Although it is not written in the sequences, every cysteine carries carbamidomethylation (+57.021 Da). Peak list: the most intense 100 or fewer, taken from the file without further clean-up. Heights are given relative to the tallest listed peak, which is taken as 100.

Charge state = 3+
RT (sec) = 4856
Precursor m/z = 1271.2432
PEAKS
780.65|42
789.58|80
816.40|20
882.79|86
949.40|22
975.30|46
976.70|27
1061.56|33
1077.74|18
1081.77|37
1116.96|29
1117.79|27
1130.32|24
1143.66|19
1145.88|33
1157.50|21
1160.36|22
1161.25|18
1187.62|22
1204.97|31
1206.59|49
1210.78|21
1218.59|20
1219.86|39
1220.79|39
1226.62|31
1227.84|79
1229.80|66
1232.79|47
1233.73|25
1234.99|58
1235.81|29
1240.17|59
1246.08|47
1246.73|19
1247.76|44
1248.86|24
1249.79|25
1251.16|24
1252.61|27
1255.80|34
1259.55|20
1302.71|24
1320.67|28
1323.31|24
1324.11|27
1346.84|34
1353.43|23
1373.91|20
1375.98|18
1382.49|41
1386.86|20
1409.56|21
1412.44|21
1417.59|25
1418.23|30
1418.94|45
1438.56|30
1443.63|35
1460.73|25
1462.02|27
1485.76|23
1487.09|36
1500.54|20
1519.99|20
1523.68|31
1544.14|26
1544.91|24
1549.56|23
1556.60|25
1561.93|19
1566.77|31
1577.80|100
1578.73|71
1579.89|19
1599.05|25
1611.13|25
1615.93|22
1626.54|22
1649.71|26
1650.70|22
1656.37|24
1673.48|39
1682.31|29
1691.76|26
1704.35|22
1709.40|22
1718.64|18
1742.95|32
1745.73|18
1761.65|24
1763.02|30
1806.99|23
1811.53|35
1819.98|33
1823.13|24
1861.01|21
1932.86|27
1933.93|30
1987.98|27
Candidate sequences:
#1 QAIDDDCNQTGQMTAGLLDWPQGTFASQVTLEGDK via the M+1 peak - likely, 75%
#2 another sequence or form - long shot, 25%
Neutral mass: 3810.708 Da (M+1 peak)
Matched peaks: 789.58 y15^2+, 882.79 y16^2+, 976.70 y9, 1081.77 y20^2+, 1218.59 b11, 1249.79 b23-18^2+, 1373.91 b25-18^2+, 1382.49 b25^2+, 1418.23 b26^2+, 1462.02 b27^2+, 1577.80 y15, 1649.71 b15, 1650.70 b15 iso1, 1673.48 b31-18^2+, 1682.31 b31^2+, 1819.98 b17, 1932.86 b18, 1933.93 b18 iso1

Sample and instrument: Origin (species): Mus musculus. Sample details: run type: fraction series; material: brain; extract: whole proteome, in-gel tryptic digest; fraction: 10. The digestion used trypsin. Instrument: LTQ Orbitrap, CID. Fragment masses are of low resolution, good to about 0.5 m/z.